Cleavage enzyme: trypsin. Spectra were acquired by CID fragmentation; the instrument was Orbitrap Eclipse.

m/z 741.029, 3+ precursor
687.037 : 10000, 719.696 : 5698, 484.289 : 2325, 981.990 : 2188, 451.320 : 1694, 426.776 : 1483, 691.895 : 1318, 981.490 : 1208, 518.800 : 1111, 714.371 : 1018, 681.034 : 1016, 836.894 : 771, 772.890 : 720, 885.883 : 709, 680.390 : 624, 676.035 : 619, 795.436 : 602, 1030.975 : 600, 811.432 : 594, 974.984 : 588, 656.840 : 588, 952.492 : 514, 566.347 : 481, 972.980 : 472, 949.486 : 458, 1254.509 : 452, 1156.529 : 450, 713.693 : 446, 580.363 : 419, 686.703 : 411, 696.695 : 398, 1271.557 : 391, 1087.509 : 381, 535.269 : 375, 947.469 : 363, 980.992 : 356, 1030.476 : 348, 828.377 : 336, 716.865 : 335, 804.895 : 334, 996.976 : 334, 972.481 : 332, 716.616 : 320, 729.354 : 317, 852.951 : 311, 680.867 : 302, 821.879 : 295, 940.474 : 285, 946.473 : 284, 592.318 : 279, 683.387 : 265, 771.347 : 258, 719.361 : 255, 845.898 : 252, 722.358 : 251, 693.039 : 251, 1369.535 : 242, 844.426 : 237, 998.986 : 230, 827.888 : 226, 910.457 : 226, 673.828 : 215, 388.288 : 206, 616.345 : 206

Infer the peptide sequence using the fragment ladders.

The neutral mass is 2220.065 Da for the 3+ precursor at m/z 741.029.

Here is the y series, read from the C-terminus and starting from water plus a proton (19.018):
y1 451.320: +432.302 = K(+304.21)
y2 566.347: +115.027 = D
y3 680.390: +114.043 = N
y4 811.432: +131.042 = M
y5 940.474: +129.042 = E
y6 1087.509: +147.035 = M(+15.99)
y7 1254.509: +167.000 = S(+79.97)
y8 1369.535: +115.026 = D
From the final y ion to the full peptide (MH+): 851.54 = a mass that would fit D + K(+304.21), after taking off the terminal +304.21

What the steps support is <gap 851.54>DS(ph)M(ox)EMNDK(tmtpro); they leave the rest open.

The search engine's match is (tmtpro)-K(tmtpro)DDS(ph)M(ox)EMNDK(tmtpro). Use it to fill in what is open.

The gap of 851.54 is (tmtpro)-K(tmtpro)D, calculated 851.536.
Peptide mass: 2220.063 Da (calculated).

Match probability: 0.99
Peak identities:
- b2++, 426.776
- y1+, 451.320
- b3++, 484.289
- b4-H3PO4++, 518.800
- y2+, 566.347
- b5-H3PO4++, 592.318
- b6-H3PO4++, 656.840
- y3+, 680.390
- prec-CH4SO+++, 719.696
- b7-H3PO4++, 722.358
- b7++, 771.347
- y4+, 811.432
- b8++, 828.377
- b9-H3PO4++, 836.894
- b9++, 885.883
- y5+, 940.474
- y6+, 1087.509
- y7-H3PO4+, 1156.529
- y7+, 1254.509
- y8-H3PO4+, 1271.557
- y8+, 1369.535